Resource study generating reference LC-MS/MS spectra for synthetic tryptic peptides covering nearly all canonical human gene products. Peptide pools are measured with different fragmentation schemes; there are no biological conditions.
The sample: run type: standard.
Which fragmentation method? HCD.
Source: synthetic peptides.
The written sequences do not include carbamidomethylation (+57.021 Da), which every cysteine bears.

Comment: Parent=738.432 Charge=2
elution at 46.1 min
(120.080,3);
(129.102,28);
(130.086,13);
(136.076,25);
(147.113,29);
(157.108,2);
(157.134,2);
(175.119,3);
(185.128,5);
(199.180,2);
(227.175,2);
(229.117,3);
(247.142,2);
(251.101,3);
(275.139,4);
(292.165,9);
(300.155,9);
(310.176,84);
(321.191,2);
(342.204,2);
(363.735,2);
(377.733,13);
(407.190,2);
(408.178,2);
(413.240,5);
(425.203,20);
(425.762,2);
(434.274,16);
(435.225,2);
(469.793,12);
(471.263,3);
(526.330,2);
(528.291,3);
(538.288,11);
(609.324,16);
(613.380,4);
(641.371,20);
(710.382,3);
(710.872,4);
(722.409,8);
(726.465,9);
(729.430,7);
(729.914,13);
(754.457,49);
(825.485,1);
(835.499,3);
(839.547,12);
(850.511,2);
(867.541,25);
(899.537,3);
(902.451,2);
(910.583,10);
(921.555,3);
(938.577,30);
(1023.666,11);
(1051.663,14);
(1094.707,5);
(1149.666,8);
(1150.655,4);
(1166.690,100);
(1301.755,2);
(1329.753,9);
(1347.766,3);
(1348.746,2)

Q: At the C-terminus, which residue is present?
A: K = lysine.

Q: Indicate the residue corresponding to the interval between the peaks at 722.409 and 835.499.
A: A gap of 113.090 fits leucine or isoleucine (L/I), residue mass 113.084.

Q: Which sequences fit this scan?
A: RNSLGLIIALDYK
ID confidence: 99%
Alternative assignments: none found

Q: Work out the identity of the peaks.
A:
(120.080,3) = ?;
(129.102,28) = y1-H2O;
(130.086,13) = y1-NH3;
(136.076,25) = imm. Y;
(147.113,29) = y1;
(157.108,2) = ?;
(157.134,2) = int(IA-CO);
(175.119,3) = ?;
(185.128,5) = int(IA);
(199.180,2) = int(LI-CO);
(227.175,2) = int(LI);
(229.117,3) = int(LD);
(247.142,2) = ?;
(251.101,3) = ?;
(275.139,4) = ?;
(292.165,9) = y2-H2O;
(300.155,9) = int(ALD);
(310.176,84) = y2;
(321.191,2) = b6 2+;
(342.204,2) = ?;
(363.735,2) = ?;
(377.733,13) = b7 2+;
(407.190,2) = y3-H2O;
(408.178,2) = y3-NH3;
(413.240,5) = int(IALD);
(425.203,20) = y3;
(425.762,2) = b8-NH3 2+;
(434.274,16) = b8 2+;
(435.225,2) = ?;
(469.793,12) = b9 2+;
(471.263,3) = b4;
(526.330,2) = b10 2+;
(528.291,3) = b5;
(538.288,11) = y4;
(609.324,16) = y5;
(613.380,4) = a6;
(641.371,20) = b6;
(710.382,3) = ?;
(710.872,4) = ?;
(722.409,8) = y6;
(726.465,9) = a7;
(729.430,7) = parent-H2O 2+;
(729.914,13) = parent-NH3 2+;
(754.457,49) = b7;
(825.485,1) = ?;
(835.499,3) = y7;
(839.547,12) = a8;
(850.511,2) = b8-NH3;
(867.541,25) = b8;
(899.537,3) = ?;
(902.451,2) = ?;
(910.583,10) = a9;
(921.555,3) = b9-NH3;
(938.577,30) = b9;
(1023.666,11) = a10;
(1051.663,14) = b10;
(1094.707,5) = ?;
(1149.666,8) = b11-NH3;
(1150.655,4) = ?;
(1166.690,100) = b11;
(1301.755,2) = y12-H2O;
(1329.753,9) = b12;
(1347.766,3) = ?;
(1348.746,2) = ?